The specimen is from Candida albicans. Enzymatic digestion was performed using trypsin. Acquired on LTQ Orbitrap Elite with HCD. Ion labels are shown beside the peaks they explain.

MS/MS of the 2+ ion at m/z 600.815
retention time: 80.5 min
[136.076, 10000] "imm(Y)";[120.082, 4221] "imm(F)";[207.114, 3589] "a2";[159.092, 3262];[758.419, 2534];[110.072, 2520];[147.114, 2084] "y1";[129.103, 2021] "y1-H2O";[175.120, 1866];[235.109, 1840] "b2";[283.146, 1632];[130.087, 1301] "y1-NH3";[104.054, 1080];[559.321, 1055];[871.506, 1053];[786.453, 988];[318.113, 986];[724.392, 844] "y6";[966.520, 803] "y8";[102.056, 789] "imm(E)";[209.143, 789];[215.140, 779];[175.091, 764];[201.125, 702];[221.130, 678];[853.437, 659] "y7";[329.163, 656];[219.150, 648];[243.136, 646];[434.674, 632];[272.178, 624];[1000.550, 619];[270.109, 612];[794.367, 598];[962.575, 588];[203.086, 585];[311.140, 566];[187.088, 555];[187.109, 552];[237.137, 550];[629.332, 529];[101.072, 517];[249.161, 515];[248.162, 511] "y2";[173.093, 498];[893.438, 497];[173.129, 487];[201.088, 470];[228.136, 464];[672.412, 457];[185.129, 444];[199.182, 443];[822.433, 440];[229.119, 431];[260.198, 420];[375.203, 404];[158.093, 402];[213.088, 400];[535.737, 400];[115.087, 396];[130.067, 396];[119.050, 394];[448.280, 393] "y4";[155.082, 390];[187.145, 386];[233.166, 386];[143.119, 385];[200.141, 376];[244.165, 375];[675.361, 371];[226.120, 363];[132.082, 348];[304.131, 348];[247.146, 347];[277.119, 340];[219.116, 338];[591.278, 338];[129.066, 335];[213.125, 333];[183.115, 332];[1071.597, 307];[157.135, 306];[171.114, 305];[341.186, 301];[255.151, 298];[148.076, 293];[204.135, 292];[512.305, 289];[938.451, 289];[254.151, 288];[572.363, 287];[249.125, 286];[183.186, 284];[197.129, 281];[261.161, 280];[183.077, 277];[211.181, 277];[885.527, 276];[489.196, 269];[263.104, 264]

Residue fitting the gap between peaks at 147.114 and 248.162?
It works out to 101.048, which fits threonine (T) (residue mass 101.048).

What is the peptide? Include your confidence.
{"AYLEFETVTK": 0.99}

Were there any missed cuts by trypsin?
Zero.